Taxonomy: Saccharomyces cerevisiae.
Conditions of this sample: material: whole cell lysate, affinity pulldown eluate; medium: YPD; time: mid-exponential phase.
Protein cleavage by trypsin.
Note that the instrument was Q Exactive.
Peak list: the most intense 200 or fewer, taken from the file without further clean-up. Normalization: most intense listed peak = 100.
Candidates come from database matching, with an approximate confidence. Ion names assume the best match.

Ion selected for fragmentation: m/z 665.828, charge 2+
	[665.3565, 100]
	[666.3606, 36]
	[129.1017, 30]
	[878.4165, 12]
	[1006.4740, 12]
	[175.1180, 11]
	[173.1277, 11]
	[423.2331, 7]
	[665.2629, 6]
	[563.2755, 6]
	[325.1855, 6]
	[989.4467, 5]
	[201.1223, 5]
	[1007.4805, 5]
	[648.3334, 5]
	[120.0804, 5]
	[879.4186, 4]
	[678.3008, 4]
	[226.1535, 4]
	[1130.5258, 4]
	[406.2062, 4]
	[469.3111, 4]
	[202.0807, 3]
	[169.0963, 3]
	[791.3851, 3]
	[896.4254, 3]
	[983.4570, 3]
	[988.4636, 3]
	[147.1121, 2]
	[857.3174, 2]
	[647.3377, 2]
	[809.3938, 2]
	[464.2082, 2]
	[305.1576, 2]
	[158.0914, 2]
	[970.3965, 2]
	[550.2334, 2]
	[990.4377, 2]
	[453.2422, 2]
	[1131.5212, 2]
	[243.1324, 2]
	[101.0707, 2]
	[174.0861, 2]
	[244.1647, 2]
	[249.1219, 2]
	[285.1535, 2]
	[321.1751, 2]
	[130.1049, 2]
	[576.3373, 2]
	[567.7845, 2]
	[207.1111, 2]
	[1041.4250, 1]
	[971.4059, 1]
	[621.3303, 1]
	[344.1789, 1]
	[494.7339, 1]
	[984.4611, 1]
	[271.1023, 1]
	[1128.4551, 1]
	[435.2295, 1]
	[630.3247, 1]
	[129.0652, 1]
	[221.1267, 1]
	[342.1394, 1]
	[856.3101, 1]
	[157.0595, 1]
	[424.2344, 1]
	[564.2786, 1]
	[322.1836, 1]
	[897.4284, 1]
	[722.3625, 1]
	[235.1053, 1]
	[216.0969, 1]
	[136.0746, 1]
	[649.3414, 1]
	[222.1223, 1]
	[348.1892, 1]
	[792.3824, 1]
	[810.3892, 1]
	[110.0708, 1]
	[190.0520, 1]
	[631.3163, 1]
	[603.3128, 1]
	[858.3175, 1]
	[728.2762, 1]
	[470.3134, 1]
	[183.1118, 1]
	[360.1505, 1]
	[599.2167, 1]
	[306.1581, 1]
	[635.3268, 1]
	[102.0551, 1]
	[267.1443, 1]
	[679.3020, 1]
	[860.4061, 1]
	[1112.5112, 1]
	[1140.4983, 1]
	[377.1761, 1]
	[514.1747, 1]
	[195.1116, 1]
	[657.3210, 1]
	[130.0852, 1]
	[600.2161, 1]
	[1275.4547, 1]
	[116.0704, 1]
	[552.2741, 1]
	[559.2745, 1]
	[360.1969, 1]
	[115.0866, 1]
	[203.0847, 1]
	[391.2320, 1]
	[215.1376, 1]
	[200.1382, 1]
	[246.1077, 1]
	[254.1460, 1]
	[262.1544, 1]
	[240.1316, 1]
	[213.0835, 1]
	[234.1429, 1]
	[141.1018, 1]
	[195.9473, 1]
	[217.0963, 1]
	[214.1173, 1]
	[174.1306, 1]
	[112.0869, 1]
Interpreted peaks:
mz,ion
120.0804,immonium F
129.1017,y_1-H2O
130.0852,y_1-NH3
130.1049,y_1-H2O iso1
147.1121,y_1
173.1277,a_2
174.1306,a_2 iso1
183.1118,b_2-H2O
201.1223,b_2
234.1429,y_2
321.1751,y_3
348.1892,b_3
635.3268,y_6
678.3008,b_7-H2O
679.3020,b_7-H2O iso1
722.3625,y_7
791.3851,y_8-H2O
792.3824,y_8-H2O iso1
809.3938,y_8
878.4165,y_9-H2O
879.4186,y_9-H2O iso1
896.4254,y_9
897.4284,y_9 iso1
983.4570,y_10
984.4611,y_10 iso1
1112.5112,y_11-H2O
1130.5258,y_11
1131.5212,y_11 iso1
Possible peptides:
1. TVFSSSSSNISSK	99%
Modifications: none
Matched intensity: 26%
Cleavages seen: 9 of 12
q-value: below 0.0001
Order taken from the database: T1-V2, S8-I10